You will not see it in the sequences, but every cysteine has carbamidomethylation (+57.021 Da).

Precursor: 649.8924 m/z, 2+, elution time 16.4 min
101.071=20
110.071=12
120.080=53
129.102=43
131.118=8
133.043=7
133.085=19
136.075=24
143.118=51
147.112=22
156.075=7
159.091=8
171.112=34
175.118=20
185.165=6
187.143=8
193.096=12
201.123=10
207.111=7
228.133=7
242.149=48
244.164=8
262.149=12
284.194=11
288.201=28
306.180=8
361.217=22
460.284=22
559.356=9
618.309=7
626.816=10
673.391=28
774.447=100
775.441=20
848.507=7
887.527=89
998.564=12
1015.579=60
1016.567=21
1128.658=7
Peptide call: GIIQLTNVVVSR - very high, 99%
Precursor mass error: -1.2 ppm
Intensity explained: 60%
Backbone bonds with an ion: 10 of 11
Source protein: RhoGEF domain-containing protein (xacC, Q54ND2)
Species: Dictyostelium discoideum
Neutral mass: 1297.770 Da
Peaks accounted for: immonium Q (101.07) | a2 (143.12) | b2 (171.11) | y1 (175.12) | int(IQ) (242.15) | y2 (262.15) | b3 (284.19) | y3 (361.22) | y4 (460.28) | y5 (559.36) | y6 (673.39) | y7 (774.45) | y8 (887.53) | y9-NH3 (998.56) | y9 (1015.58) | y10 (1128.66)

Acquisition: The study covers Dictyostelium discoideum and Salmonella enterica subsp. enterica serovar Typhimurium str. 14028S. Sample conditions: fraction: gel slice 2. Proteins were cut into peptides with trypsin. For these measurements the instrument was Q Exactive and fragmentation was done by HCD.